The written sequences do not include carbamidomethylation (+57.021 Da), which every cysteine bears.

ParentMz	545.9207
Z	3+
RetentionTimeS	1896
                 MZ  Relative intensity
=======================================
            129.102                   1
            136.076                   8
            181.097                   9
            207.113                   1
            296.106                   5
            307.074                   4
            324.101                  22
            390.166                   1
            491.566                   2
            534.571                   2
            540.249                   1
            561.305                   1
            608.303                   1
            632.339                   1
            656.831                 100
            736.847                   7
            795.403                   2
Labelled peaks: y10++ = 656.83; b2 = 324.10; Y immonium = 136.08; y11++ = 736.85; a2 = 296.11; y6 = 795.40; y11+++ = 491.57; y5 = 632.34; y9++ = 608.30; precursor-NH3+++ = 540.25; y1-H2O = 129.10; int. PYE = 390.17; y4 = 561.31
Top hit: YCPYEKYAWVEK (99%)
Elemental formula: C78H106N16O21S; Calculated mass: 1634.7439 Da; Share of listed intensity explained: 90%; Bond coverage: 6 of 11

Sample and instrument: Conditions of this sample: run type: standard. Precursor fragmentation: HCD. Sample: chemically synthesised peptides.